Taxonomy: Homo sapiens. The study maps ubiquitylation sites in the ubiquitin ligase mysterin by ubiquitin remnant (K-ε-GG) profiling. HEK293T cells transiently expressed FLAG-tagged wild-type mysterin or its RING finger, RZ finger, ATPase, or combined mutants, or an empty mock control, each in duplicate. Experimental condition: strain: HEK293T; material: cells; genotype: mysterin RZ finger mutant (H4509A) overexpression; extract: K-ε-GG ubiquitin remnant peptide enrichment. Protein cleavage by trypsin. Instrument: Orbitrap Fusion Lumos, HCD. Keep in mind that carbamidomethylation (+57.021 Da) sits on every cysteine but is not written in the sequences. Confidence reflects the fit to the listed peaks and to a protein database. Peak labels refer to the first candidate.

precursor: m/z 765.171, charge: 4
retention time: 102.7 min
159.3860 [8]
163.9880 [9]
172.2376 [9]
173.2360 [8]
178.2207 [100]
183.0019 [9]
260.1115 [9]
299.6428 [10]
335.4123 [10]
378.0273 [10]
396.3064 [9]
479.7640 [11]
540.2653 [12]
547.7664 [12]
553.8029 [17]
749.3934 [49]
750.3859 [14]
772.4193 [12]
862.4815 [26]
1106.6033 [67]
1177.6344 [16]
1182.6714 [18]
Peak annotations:
- 749.3934: y6
- 862.4815: y7
- 1106.6033: y9
- 553.8029: y9++
- 1177.6344: y10
- 1182.6714: b10
ID: LPFK[+114.0429]ATTPVIMVGPGTGVAPFIGFIQER (confidence 0.60)